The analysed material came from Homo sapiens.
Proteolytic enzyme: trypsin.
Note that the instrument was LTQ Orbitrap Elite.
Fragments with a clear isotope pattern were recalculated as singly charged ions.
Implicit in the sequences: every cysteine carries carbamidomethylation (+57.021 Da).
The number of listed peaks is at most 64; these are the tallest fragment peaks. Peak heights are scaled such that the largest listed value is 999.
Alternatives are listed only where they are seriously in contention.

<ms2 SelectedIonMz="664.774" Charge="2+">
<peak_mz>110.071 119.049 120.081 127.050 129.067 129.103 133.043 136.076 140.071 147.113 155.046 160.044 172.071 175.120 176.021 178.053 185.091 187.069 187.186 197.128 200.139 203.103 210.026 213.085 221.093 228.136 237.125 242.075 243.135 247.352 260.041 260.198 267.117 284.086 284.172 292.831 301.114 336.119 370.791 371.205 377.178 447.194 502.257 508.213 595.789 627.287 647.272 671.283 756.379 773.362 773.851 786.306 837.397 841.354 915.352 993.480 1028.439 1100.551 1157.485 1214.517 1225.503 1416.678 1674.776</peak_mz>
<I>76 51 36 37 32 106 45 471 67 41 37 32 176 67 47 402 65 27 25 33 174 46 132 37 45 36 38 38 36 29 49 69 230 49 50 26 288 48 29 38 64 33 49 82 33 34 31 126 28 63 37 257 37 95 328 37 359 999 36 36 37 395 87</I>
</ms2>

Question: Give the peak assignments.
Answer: 175.120 [y1 +R], 377.178 [y3 +SD], 508.213 [y4 +M], 671.283 [y5 +Y], 786.306 [y6 +D], 915.352 [y7 +E], 1028.439 [y8 +L], 1157.485 [y9 +E], 1214.517 [y10 +G], 172.071 [b2 +NG], 301.114 [b3 +E], 155.046 [b2-NH3], 284.086 [b3-NH3], 136.076 [immonium Y]

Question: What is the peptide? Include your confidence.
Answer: NGELEDYMSDR 0.99

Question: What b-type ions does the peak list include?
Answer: b2 and b3.